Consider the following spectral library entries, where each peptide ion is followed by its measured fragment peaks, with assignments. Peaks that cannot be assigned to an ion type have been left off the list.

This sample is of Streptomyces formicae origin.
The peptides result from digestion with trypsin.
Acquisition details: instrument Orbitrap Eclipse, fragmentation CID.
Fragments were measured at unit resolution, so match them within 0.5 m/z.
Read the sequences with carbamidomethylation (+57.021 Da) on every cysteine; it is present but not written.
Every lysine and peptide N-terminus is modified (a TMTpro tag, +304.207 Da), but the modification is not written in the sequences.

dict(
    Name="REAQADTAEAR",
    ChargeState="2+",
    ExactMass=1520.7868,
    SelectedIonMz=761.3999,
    ms2={
    246.1: (21, "y2"),
    461.3: (5, "b1"),
    547.3: (87, "y5"),
    548.2: (8, "y5 13C"),
    590.4: (4, "b2"),
    752.4: (37, "precursor-H2O²⁺"),
    932.4: (8, "y9"),
    958.5: (7, "b6-NH3"),
    975.6: (100, "b6"),
    976.5: (13, "b6 13C"),
    1043.4: (4, "y10-H2O"),
    1061.5: (11, "y10"),
    1248.6: (5, "a9"),
    1276.6: (70, "b9"),
    1277.7: (10, "b9 13C"),
    1347.7: (18, "b10")
}
)
Reliability: 99%

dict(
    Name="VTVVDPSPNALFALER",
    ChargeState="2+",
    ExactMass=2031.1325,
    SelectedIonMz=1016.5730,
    ms2={
    376.2: (2, "a1"),
    404.3: (6, "b1"),
    487.3: (1, "b2-H2O"),
    505.3: (4, "b2"),
    586.4: (2, "b3-H2O"),
    604.4: (7, "b3"),
    635.4: (1, "y5"),
    703.5: (8, "b4"),
    800.5: (1, "b5-H2O"),
    818.5: (61, "b5"),
    819.5: (4, "y7"),
    984.6: (1, "b7-H2O"),
    1002.6: (1, "b7"),
    1030.6: (3, "y9"),
    1197.6: (1, "y11-NH3"),
    1214.6: (100, "y11"),
    1215.6: (17, "y11 13C"),
    1329.7: (14, "y12"),
    1330.7: (3, "y12 13C"),
    1397.7: (1, "b11"),
    1428.7: (10, "y13"),
    1429.6: (3, "y13 13C"),
    1544.9: (1, "b12"),
    1628.9: (14, "y15"),
    1629.8: (3, "y15 13C"),
    1858.0: (2, "b15")
}
)
Reliability: 99%

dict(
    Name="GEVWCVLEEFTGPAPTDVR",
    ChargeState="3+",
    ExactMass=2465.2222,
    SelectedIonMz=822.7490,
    ms2={
    372.1: (9, "y3-NH3"),
    587.3: (35, "y5"),
    588.3: (13, "y5 13C"),
    590.3: (11, "b3"),
    639.3: (23, "b8²⁺"),
    704.3: (41, "b9²⁺"),
    755.4: (100, "y7"),
    756.4: (55, "y7 13C"),
    776.5: (8, "b4"),
    777.8: (27, "b10²⁺"),
    812.5: (94, "y8"),
    813.4: (42, "y8 13C"),
    847.4: (33, "b12-H2O²⁺"),
    913.4: (25, "y9"),
    914.5: (16, "y9 13C"),
    936.4: (12, "b5"),
    937.4: (9, "b5 13C"),
    940.9: (14, "b14²⁺"),
    1035.5: (37, "b6"),
    1036.5: (30, "b6 13C"),
    1060.6: (9, "y10"),
    1147.1: (25, "b18²⁺"),
    1148.6: (22, "b7"),
    1277.6: (8, "b8"),
    1406.7: (11, "b9"),
    1407.7: (11, "b9 13C")
}
)
Reliability: 99%